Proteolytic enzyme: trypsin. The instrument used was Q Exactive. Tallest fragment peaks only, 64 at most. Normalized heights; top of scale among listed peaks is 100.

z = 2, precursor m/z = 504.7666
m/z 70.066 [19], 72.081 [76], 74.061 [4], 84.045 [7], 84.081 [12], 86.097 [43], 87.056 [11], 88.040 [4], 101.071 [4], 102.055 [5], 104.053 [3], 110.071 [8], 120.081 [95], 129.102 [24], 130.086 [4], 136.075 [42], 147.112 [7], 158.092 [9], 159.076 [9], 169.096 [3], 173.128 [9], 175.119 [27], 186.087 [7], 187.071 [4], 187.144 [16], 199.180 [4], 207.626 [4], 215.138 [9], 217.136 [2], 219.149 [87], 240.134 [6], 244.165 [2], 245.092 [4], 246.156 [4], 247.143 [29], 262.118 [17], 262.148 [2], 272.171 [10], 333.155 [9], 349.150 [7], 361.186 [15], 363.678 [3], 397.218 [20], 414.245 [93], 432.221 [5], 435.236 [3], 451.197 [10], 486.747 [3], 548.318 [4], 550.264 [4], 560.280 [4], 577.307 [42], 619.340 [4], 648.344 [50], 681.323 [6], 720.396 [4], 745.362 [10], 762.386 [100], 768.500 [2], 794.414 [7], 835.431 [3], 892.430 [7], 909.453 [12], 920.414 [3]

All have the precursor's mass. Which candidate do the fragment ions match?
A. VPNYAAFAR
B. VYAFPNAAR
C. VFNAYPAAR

C

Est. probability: 0.99
Annotated peaks: imm(P) 70.066 | imm(V) 72.081 | imm(N) 87.056 | imm(F) 120.081 | imm(Y) 136.075 | y1-NH3 158.092 | int(PA) 169.096 | y1 175.119 | int(NA) 186.087 | y4++ 207.626 | a2 219.149 | int(PAA) 240.134 | y2 246.156 | b2 247.143 | int(FN) 262.118 | int(FNA) 333.155 | int(NAY) 349.150 | b3 361.186 | y4-NH3 397.218 | y4 414.245 | b4 432.221 | y5-NH3 560.280 | y5 577.307 | y6 648.344 | b7-H2O 745.362 | y7 762.386 | y8-NH3 892.430 | y8 909.453